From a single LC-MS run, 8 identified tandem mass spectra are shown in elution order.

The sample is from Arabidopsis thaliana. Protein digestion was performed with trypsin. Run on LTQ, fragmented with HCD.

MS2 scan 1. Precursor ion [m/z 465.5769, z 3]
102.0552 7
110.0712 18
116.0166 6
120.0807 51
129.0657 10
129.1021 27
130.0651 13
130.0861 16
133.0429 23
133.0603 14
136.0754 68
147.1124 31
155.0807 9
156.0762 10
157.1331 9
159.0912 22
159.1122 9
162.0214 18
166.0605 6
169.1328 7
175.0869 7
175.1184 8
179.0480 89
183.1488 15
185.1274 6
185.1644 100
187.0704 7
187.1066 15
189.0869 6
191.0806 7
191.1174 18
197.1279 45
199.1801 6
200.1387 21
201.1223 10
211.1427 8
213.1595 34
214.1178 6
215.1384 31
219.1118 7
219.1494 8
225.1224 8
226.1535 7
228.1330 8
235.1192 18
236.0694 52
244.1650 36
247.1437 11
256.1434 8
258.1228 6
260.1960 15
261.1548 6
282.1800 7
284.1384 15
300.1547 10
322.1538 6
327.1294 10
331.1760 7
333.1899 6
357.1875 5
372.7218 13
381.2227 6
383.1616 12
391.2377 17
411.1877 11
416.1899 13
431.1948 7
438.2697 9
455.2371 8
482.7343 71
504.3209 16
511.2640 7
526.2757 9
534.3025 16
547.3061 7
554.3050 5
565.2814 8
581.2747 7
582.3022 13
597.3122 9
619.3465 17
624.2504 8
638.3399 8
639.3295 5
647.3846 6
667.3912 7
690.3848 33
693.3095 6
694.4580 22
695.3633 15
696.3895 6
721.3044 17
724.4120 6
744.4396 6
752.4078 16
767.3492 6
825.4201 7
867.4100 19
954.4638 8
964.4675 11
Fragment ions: y1 +K at 147.11 | y2 +P at 244.17 | y3 +H at 381.22 | y3 2+ at 191.12 | y5 +AW at 638.34 | y8 +GGD at 867.41 | y9 +P at 964.47 | y9 2+ at 482.73 | b2 +IV at 213.16 | y1-H2O at 129.10 | y1-NH3 at 130.09 | y2-H2O at 226.15 | a2 at 185.16 | internal PGGD at 327.13 | immonium H at 110.07 | immonium F at 120.08 | immonium W at 159.09
Top candidate: IVFAPGGDAWHPK, almost certain, 99%
Modifications: none
Likely also present: IVNLEDLAAGHNK, charge 3, m/z 465.25; its peaks: y2 at 261.15 | y4 at 455.24 | y5 at 526.28 | y6 at 597.31 | y8 at 825.42 | y9 at 954.46

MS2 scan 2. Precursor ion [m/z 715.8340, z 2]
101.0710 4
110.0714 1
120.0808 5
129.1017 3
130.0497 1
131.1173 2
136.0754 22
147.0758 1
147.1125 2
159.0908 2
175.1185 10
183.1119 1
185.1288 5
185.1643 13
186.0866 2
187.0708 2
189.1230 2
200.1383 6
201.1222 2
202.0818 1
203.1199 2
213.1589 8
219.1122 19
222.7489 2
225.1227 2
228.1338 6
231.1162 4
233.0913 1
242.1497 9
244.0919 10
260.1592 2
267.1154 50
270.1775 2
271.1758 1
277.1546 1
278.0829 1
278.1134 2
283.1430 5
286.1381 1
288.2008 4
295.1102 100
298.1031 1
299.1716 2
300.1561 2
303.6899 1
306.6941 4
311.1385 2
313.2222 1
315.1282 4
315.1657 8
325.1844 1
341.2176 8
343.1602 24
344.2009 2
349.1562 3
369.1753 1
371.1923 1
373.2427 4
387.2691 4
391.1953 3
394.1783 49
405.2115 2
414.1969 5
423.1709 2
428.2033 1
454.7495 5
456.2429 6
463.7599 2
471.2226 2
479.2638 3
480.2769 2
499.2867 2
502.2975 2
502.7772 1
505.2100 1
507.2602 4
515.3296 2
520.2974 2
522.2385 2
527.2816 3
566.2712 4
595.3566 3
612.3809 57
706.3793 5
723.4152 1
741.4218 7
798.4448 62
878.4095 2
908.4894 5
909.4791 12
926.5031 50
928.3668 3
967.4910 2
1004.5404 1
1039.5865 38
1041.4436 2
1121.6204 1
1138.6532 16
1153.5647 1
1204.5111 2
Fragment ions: y1 +K at 147.11 | y4 +SFV at 480.28 | y6 +PE at 706.38 | y8 +NF at 967.49 | y10 +GE at 1153.56 | b2 +YN at 278.11 | y1-H2O at 129.10 | immonium F at 120.08 | immonium Y at 136.08
Top candidate: YNGENFPESFVK, highly likely, 90%
Modifications: none

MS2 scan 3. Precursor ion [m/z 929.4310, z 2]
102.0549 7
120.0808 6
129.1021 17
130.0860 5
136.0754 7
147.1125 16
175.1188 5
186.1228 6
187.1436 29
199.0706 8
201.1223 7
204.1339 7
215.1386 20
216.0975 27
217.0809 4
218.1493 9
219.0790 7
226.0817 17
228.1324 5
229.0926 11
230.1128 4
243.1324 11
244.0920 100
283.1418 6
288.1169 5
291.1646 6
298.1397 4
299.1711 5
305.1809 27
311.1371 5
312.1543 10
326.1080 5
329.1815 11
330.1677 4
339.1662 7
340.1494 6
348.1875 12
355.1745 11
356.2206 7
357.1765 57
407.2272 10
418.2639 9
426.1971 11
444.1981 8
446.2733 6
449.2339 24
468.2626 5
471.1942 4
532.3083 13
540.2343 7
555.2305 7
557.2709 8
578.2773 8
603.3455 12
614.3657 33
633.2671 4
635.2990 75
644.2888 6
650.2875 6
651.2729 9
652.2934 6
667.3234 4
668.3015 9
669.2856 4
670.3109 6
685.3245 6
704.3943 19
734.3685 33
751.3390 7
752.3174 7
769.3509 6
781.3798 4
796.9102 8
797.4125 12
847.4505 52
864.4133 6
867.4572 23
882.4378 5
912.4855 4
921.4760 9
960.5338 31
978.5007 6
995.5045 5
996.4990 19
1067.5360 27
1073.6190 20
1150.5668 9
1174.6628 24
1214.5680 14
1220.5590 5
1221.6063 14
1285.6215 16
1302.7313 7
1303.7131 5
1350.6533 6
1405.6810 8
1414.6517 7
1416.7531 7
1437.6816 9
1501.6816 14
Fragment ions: y1 +K at 147.11 | y2 +A at 218.15 | y3 +S at 305.18 | y4 +L at 418.26 | y5 +N at 532.31 | y6 +A at 603.35 | y7 +T at 704.39 | y8 +Y at 867.46 | y9 +E at 996.50 | y10 +A at 1067.54 | y11 +M(+15.99) at 1214.57 | y13 +EA at 1414.65 | y14 +S at 1501.68 | y14 2+ at 751.34 | b2 +NE at 244.09 | b3 +L at 357.18 | b6 +SEA at 644.29 | y1-H2O at 129.10 | y1-NH3 at 130.09 | y2-NH3 at 201.12 | y11-CH4SO at 1150.57 | y12-CH4SO at 1221.61 | y13-CH4SO at 1350.65 | y14-CH4SO at 1437.68 | b2-H2O at 226.08 | b3-H2O at 339.17 | b3-NH3 at 340.15 | b4-H2O at 426.20 | a2 at 216.10 | a3 at 329.18 | internal SEA at 288.12 | internal ANL at 299.17 | internal ELS-H2O at 312.15 | internal ELS at 330.17 | immonium E at 102.05 | immonium Y at 136.08
Top candidate: NELSEAM(+15.99)AEYTANLSAK, almost certain, 99%
Modifications: oxidation on M7
Likely also present: TLNNNQTLILVGETGSGK, charge 2, m/z 929.99; its peaks: y2 at 204.13 | b2 at 215.14 | y3 at 291.16 | y4 at 348.19 | y5 at 449.23 | b5 at 557.27 | y6 at 578.28 | y7 at 635.30 | b6 at 685.32 | y8 at 734.37 | y9 at 847.45 | y10 at 960.53 | y11 at 1073.62 | y12 at 1174.66 | y13 at 1302.73

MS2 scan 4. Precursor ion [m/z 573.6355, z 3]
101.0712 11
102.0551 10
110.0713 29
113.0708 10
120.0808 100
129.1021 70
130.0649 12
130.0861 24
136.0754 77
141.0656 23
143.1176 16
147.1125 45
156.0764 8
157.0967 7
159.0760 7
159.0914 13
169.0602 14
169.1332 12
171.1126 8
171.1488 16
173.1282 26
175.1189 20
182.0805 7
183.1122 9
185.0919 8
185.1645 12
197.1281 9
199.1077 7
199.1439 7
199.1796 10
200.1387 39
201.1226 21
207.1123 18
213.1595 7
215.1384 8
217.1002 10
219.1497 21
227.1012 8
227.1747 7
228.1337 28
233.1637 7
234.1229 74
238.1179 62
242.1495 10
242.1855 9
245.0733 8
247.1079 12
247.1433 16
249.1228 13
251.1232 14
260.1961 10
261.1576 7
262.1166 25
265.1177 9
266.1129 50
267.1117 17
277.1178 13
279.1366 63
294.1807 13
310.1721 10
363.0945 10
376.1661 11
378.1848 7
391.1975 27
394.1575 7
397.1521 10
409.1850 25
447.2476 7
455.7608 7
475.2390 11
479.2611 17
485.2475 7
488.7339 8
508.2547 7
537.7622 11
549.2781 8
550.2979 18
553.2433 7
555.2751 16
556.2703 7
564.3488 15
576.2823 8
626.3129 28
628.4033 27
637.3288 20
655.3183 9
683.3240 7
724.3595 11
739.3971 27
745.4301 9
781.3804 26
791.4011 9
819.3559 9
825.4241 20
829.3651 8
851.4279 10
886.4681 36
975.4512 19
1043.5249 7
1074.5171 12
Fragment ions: y1 +K at 147.11 | y2 +F at 294.18 | y4 +GQ at 479.26 | y5 +A at 550.30 | y6 +S at 637.33 | y7 +S at 724.36 | y8 +G at 781.38 | y8 2+ at 391.20 | b2 +IQ at 242.15 | b4 +EH at 508.25 | b5 +F at 655.32 | b7 +LG at 825.42 | y1-H2O at 129.10 | y1-NH3 at 130.09 | internal GLG at 228.13 | immonium Q at 101.07 | immonium E at 102.06 | immonium H at 110.07 | immonium F at 120.08
Top candidate: IQEHFLGLGSSAGQFK, almost certain, 99%
Modifications: none
Likely also present: NFFLAGSYTK, charge 2, m/z 574.29; its peaks: b2 at 262.12 | b3 at 409.19 | y5 at 555.28 | y6 at 626.31 | y7 at 739.40 | y8 at 886.47

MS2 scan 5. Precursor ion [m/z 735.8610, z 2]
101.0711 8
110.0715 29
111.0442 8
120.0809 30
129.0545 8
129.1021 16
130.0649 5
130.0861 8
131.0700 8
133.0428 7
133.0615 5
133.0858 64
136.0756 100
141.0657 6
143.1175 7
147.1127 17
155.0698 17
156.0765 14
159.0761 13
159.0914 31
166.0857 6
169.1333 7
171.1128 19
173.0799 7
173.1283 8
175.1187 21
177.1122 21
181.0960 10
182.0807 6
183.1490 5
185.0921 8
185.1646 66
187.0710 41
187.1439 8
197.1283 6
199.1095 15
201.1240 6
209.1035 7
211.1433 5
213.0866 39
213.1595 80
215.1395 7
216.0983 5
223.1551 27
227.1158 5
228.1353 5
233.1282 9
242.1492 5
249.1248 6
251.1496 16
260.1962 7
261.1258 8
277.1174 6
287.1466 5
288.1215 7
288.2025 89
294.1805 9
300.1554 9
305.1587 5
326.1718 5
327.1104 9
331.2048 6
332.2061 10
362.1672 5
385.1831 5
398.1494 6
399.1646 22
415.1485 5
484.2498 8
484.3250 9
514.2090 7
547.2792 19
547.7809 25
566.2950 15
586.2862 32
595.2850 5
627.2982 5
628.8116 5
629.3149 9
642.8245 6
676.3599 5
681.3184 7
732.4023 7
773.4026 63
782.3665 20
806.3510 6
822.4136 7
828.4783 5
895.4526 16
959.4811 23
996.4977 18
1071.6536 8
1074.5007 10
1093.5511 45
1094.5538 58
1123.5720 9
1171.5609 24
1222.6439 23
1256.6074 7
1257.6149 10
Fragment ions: y1 +K at 147.11 | y2 +L at 260.20 | y7 at 773.40 | y8 +W at 959.48 | y9 +D at 1074.50 | y10 +P at 1171.56 | y10 2+ at 586.29 | y11 2+ +L at 642.82 | b2 +GE at 187.07 | b3 +L at 300.16 | y1-H2O at 129.10 | y1-NH3 at 130.09 | a2 at 159.08 | immonium W at 159.09
Top candidate: GELPDWPSDDVLK, almost certain, 99%
Modifications: none; Source protein: UPF0725 protein At1g23960 (At1g23960, Q8RXM6); Protein's organism: Arabidopsis thaliana

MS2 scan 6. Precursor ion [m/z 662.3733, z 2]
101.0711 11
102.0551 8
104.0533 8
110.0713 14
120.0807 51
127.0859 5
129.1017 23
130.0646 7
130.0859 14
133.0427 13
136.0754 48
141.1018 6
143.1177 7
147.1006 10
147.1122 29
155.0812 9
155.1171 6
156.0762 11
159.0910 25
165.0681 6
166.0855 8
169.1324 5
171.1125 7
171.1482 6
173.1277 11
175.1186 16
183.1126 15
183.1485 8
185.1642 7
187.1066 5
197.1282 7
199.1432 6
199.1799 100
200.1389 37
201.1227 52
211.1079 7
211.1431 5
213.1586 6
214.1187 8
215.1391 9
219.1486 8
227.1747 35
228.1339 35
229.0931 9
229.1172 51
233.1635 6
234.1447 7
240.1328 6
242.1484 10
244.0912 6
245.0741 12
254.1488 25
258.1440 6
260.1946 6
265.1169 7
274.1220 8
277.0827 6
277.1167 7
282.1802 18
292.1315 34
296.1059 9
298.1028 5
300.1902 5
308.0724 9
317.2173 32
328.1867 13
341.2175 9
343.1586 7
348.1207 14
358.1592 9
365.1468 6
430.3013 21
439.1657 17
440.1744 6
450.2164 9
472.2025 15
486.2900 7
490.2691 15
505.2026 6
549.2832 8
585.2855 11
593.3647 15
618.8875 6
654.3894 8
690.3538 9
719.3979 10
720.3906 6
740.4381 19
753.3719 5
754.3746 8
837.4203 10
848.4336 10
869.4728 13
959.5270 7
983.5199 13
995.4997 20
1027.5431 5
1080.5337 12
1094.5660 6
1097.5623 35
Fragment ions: y1 +K at 147.11 | y2 +L at 260.19 | y3 +G at 317.22 | y4 +I at 430.30 | y5 +Y at 593.36 | y6 +F at 740.44 | y7 +E at 869.47 | y8 +N at 983.52 | y9 +N at 1097.56 | y9 2+ at 549.28 | b2 +LL at 227.17 | b3 +N at 341.22 | y1-H2O at 129.10 | y1-NH3 at 130.09 | y3-NH3 at 300.19 | y9-NH3 at 1080.53 | a2 at 199.18 | internal NNEF at 505.20 | immonium E at 102.06 | immonium F at 120.08 | immonium Y at 136.08
Top candidate: LLNNEFYIGLK, highly likely, 90%
Modifications: none; Source protein: NADP-dependent malic enzyme 3 (NADP-ME3, Q9XGZ0); Protein's organism: Arabidopsis thaliana

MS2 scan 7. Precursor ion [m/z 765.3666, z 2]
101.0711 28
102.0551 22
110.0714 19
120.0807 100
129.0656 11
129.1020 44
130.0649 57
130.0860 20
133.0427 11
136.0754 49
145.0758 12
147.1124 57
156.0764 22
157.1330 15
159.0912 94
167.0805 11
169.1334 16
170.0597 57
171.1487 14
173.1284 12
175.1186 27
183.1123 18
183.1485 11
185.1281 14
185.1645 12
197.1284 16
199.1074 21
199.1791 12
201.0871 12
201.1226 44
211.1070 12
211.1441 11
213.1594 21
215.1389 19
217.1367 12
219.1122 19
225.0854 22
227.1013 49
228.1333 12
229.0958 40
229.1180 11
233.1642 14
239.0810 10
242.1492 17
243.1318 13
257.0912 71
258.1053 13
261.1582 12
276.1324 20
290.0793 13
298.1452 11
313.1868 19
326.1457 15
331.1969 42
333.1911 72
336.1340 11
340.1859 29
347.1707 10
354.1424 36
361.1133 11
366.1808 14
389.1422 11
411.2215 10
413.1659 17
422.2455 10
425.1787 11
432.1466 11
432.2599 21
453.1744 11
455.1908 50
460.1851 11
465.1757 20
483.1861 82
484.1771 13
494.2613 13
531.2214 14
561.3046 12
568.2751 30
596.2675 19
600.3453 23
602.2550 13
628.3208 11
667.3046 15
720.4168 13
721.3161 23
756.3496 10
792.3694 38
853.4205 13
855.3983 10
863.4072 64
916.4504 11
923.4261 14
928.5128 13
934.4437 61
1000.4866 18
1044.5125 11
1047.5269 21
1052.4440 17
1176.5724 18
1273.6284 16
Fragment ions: y1 +K at 147.11 | y7 at 853.42 | y8 +F at 1000.49 | b2 +EV at 229.12 | y1-H2O at 129.10 | y1-NH3 at 130.09 | b2-H2O at 211.11 | b4-H2O at 413.17 | a1 at 102.06 | a2 at 201.12 | immonium Q at 101.07 | immonium F at 120.08 | immonium C(cam) at 133.04
Top candidate: EVSDVFC(+57.02)SALFQK, highly likely, 90%
Modifications: carbamidomethylation on C7

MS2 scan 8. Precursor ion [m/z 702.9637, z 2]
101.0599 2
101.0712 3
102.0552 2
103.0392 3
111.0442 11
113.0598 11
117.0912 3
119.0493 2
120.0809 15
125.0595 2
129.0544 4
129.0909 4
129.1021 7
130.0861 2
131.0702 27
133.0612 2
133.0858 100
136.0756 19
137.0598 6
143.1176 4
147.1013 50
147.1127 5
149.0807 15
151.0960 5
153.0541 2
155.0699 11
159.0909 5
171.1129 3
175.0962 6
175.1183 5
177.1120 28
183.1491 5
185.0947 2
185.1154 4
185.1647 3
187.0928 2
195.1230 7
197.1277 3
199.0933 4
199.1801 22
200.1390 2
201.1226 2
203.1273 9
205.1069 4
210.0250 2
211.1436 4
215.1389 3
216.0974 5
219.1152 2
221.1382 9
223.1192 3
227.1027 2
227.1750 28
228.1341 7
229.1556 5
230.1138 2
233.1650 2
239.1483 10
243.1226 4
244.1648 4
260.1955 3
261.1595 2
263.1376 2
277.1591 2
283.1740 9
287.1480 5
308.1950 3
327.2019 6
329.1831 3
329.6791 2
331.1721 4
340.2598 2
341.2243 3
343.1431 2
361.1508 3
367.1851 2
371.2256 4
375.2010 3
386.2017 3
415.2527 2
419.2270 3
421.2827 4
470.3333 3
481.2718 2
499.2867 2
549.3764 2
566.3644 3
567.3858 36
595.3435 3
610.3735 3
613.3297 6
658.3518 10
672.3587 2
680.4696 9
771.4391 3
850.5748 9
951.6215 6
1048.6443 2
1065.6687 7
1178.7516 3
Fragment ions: y1 +K at 147.11 | y2 +I at 260.20 | y4 +PL at 470.33 | y5 +P at 567.39 | y6 +L at 680.47 | y8 +GI at 850.57 | y9 +T at 951.62 | y10 +N at 1065.67 | y11 +I at 1178.75 | b2 +LL at 227.18 | b3 +I at 340.26 | y1-H2O at 129.10 | y1-NH3 at 130.09 | y10-NH3 at 1048.64 | b6-NH3 at 595.34 | a2 at 199.18
Top candidate: LLINTGILPPLIK, almost certain, 99%
Modifications: none